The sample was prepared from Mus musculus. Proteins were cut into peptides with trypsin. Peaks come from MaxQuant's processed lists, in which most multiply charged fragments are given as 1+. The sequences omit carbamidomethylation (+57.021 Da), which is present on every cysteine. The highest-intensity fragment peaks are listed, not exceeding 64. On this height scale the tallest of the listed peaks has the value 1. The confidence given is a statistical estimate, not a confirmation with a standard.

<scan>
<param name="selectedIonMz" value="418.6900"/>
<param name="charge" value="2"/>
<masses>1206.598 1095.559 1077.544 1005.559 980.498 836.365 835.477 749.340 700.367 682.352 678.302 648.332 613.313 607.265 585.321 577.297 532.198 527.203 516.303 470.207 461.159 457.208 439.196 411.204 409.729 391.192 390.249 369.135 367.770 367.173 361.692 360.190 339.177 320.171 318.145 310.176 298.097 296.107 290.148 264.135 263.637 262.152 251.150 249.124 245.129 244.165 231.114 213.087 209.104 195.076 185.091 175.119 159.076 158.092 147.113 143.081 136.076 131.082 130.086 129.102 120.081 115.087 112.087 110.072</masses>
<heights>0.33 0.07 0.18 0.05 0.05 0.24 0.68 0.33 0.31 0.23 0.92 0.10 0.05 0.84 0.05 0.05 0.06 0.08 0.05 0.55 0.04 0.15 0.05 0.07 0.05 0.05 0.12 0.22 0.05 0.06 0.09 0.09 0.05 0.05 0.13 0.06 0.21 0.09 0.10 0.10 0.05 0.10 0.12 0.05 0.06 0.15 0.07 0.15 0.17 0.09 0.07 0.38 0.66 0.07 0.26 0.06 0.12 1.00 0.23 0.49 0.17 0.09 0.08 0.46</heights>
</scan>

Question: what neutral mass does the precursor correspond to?
Neutral mass: 835.365 Da; formula: (m/z − 1.00728) × 2.

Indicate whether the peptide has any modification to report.
No modification to report.

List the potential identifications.
GATHCYK
Confidence: 0.85
Other candidates: GTAHCYK (prob. 0.15)
The order of two neighbouring residues is in doubt.

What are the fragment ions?
110.072 -> imm(H), 129.102 -> y1-H2O, 130.086 -> y1-NH3, 136.076 -> imm(Y), 147.113 -> y1, 310.176 -> y2, 339.177 -> a4, 367.173 -> b4, 461.159 -> int HCY, 470.207 -> y3, 527.203 -> b5, 607.265 -> y4

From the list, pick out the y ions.
y1, y2, y3 and y4.

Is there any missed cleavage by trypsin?
None were missed.

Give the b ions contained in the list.
b4 and b5.

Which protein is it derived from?
CD177 antigen (Cd177, Q8R2S8), residues 726 to 732.